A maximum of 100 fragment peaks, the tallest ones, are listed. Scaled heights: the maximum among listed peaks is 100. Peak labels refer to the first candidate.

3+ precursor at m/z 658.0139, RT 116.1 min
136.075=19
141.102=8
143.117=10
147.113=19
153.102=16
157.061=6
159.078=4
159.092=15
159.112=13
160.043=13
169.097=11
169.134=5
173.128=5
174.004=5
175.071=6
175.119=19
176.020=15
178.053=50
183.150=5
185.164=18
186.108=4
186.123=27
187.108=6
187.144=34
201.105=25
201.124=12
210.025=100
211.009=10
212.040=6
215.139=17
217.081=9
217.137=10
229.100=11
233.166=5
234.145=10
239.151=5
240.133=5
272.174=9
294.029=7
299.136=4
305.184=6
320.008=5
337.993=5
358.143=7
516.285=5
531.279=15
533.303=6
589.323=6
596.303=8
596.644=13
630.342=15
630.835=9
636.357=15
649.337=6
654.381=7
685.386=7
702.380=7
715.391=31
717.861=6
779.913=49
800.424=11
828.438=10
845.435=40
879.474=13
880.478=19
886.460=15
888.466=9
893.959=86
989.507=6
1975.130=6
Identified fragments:
175.119,y1
533.303,y5
516.285,y9 2+
630.342,y11 2+
715.391,y13 2+
779.913,y14 2+
845.435,y15 2+
893.959,y16 2+
186.123,b2
169.097,b2-NH3
358.143,int PME
Match: GKPMEGIVEQVRDGSTIR (highly likely)
Modifications: none
Elemental formula: C82H142N26O28S
Calculated monoisotopic mass: 1971.0208 Da
Matched intensity: 29%
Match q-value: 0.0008
Observed mass: 1971.020 Da
Order not fixed by the main ion series: G1-K2, G6-I7, V8-E9, Q10-D13, G14-I17

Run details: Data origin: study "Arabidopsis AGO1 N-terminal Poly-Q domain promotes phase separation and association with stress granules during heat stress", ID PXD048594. Biological source: Arabidopsis thaliana. Conditions of this sample: material: seedlings, GFP immunoprecipitate. Peptides were produced with trypsin as the protease. For these measurements the instrument was Q Exactive Plus.